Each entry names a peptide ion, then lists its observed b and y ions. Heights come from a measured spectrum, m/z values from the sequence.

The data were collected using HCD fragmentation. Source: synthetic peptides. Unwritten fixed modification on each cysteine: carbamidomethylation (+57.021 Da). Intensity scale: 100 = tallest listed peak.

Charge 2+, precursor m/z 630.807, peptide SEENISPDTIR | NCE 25
175.1190 2.0 y1
217.0819 20.0 b2
288.2030 1.0 y2
346.1245 9.0 b3
389.2507 3.0 y3
460.1674 16.0 b4
504.2776 1.0 y4
522.7697 4.0 y9(2+)
573.2515 19.0 b5
601.3304 42.0 y5
660.2835 5.0 b6
688.3624 100.0 y6
801.4465 16.0 y7
915.4894 17.0 y8
1044.5320 11.0 y9

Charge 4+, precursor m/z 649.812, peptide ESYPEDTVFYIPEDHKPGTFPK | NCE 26
147.1128 2.0 y1
217.0819 2.0 b2
244.1656 6.0 y2
418.2155 6.0 y11(3+)
455.9102 2.0 y12(3+)
456.2585 4.0 y8(2+)
513.7720 2.0 y9(2+)
559.2875 6.0 y14(3+)
606.2406 1.0 b5
626.8196 100.0 y11(2+)
646.3559 9.0 y6
683.3617 25.0 y12(2+)
721.2675 2.0 b6
739.7003 22.0 y19(3+)
764.8934 30.0 y13(2+)
774.4509 2.0 y7
794.0547 3.0 y20(3+)
822.3152 8.0 b7
838.4276 45.0 y14(2+)
887.9618 4.0 y15(2+)
911.5098 4.0 y8
921.3836 5.0 b8
938.4856 2.0 y16(2+)
995.9991 2.0 y17(2+)
1060.5204 2.0 y18(2+)
1068.4520 3.0 b9
1252.6321 8.0 y11

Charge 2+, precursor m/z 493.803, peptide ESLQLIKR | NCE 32
175.1190 35.0 y1
217.0819 17.0 b2
265.1947 1.0 y4(2+)
303.2139 34.0 y2
329.2239 11.0 y5(2+)
330.1660 3.0 b3
385.7660 30.0 y6(2+)
416.2980 56.0 y3
429.2820 27.0 y7(2+)
458.2245 5.0 b4
529.3820 100.0 y4
571.3086 4.0 b5
657.4406 86.0 y5
770.5247 28.0 y6
857.5567 8.0 y7

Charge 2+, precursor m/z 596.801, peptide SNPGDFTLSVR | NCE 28
175.1190 1.0 y1
202.0822 10.0 b2
361.2194 3.0 y3
474.3035 3.0 y4
496.2640 100.0 y9(2+)
575.3511 5.0 y5
722.4196 4.0 y6
837.4465 3.0 y7
894.4680 5.0 y8
991.5208 12.0 y9

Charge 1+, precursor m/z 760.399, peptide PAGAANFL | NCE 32
169.0972 25.0 b2
226.1186 64.0 b3
279.1703 11.0 y2
297.1557 100.0 b4
368.1928 89.0 b5
482.2358 54.0 b6
629.3042 44.0 b7

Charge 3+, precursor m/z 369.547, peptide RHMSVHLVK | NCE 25
147.1128 27.0 y1
147.5873 6.0 b2(2+)
213.1075 5.0 b3(2+)
246.1812 11.0 y2
248.6657 18.0 y4(2+)
256.6235 14.0 b4(2+)
294.1673 26.0 b2
298.2000 2.0 y5(2+)
306.1577 2.0 b5(2+)
341.7159 2.0 y6(2+)
359.2653 11.0 y3
374.6872 100.0 b6(2+)
407.2362 4.0 y7(2+)
425.2078 4.0 b3
431.2292 31.0 b7(2+)
475.7657 1.0 y8(2+)
480.7635 6.0 b8(2+)
496.3242 16.0 y4
512.2398 12.0 b4
595.3926 6.0 y5
611.3082 32.0 b5
682.4246 12.0 y6
748.3671 11.0 b6
813.4651 3.0 y7

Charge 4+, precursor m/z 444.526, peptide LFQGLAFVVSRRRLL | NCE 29
132.1019 4.7 y1
245.1860 2.3 y2
261.1598 11.6 b2
382.5804 4.7 y9(3+)
406.2594 7.0 y10(3+)
443.9541 4.7 y11(3+)
450.2985 2.3 y7(2+)
462.9612 60.4 y12(3+)
499.8327 7.0 y8(2+)
505.6475 83.7 y13(3+)
554.6702 86.0 y14(3+)
573.3669 20.9 y9(2+)
608.8855 34.9 y10(2+)
665.4275 16.3 y11(2+)
693.9382 100.0 y12(2+)
757.9675 16.3 y13(2+)

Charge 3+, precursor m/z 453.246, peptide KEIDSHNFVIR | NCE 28
175.1190 22.2 y1
258.1448 5.6 b2
288.2030 19.4 y2
355.6770 27.8 b6(2+)
387.2714 38.9 y3
393.2245 25.0 y6(2+)
412.6985 33.3 b7(2+)
436.7405 100.0 y7(2+)
486.2558 27.8 b4
494.2540 36.1 y8(2+)
534.3398 63.9 y4
535.7669 2.8 b9(2+)
550.7960 69.4 y9(2+)
573.2878 8.3 b5
615.3173 86.1 y10(2+)
648.3828 86.1 y5
710.3468 8.3 b6
785.4417 5.6 y6
872.4737 5.6 y7
987.5007 11.1 y8

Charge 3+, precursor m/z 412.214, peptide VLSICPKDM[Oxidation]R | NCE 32
175.1190 18.5 y1
213.1598 22.2 b2
283.1418 3.7 y4(2+)
322.1544 85.2 y2
331.6682 19.8 y5(2+)
411.6835 62.9 y6(2+)
437.1813 8.6 y3
468.2255 9.9 y7(2+)
511.7415 49.4 y8(2+)
565.2762 8.6 y4
568.2836 18.5 y9(2+)
662.3290 100.0 y5
822.3597 35.8 y6
935.4437 3.7 y7

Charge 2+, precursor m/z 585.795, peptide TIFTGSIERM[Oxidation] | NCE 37
166.0532 8.0 y1
215.1390 100.0 b2
322.1544 12.0 y2
362.2074 8.0 b3
451.1969 18.0 y3
564.2810 14.0 y4
651.3130 18.0 y5
708.3345 84.0 y6
809.3822 80.0 y7
849.4352 2.0 b8
956.4506 70.0 y8
1005.5364 4.0 b9

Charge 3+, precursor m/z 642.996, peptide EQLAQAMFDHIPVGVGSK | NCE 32
147.1128 11.0 y1
258.1085 28.0 b2
291.1663 20.0 y3
322.1923 4.0 y7(2+)
371.1925 5.0 b3
447.2562 21.0 y5
570.2882 9.0 b5
578.3115 9.0 y11(2+)
643.3774 100.0 y7
643.8317 28.0 y12(2+)
679.3503 37.0 y13(2+)
743.3796 8.0 y14(2+)
756.4614 10.0 y8
778.8981 32.0 y15(2+)
835.4402 26.0 y16(2+)
893.5203 7.0 y9
1008.5472 8.0 y10
1155.6157 9.0 y11
1357.6932 5.0 y13